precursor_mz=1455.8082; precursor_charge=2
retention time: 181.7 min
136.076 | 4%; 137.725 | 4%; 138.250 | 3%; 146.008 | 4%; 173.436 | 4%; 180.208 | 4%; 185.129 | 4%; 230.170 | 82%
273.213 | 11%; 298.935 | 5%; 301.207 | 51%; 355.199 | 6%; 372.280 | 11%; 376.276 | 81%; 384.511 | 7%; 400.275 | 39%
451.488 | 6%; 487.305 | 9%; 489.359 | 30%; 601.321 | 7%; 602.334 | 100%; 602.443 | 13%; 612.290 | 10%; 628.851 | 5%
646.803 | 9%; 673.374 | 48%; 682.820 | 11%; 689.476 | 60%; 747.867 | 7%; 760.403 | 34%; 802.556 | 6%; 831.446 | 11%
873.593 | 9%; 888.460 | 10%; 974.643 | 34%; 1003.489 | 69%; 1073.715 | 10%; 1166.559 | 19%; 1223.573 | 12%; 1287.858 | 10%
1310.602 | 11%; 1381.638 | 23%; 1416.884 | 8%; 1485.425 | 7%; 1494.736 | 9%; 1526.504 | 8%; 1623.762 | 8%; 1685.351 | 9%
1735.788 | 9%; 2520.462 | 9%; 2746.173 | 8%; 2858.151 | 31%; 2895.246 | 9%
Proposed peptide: [TMT6plex]-AVSDASAGDYGSAIETLVTAISLIK[TMT6plex]
Certainty: high, 99%
Alternative assignments: none in contention
Modified residues: a TMT 6/10/11-plex tag on the N-terminus and a TMT 6/10/11-plex tag on K25
Precursor mass error: +0.5 ppm
Explained intensity: 81%
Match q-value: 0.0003
Source protein: Cleavage and polyadenylation specificity factor subunit 6 (CPSF6, Q16630)
Position in protein: 432-456
Species: Homo sapiens
Neutral mass: 2909.602 Da
Fragment annotation:
136.076 Y immonium
185.129 internal AI
230.170 cleaved tag
273.213 a1
301.207 b1
372.280 a2
376.276 y1
400.275 b2
487.305 b3
489.359 y2
602.334 b4
602.443 y3
673.374 b5
689.476 y4
760.403 b6
802.556 y5
831.446 b7
873.593 y6
888.460 b8
974.643 y7
1003.489 b9
1073.715 y8
1166.559 b10
1223.573 b11
1310.602 b12
1381.638 b13
1416.884 y11
1494.736 b14
1623.762 b15

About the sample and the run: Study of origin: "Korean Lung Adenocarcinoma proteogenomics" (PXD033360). The sample under study is from Homo sapiens. enzyme=trypsin. MS2 spectra: HCD, acquired on Q Exactive.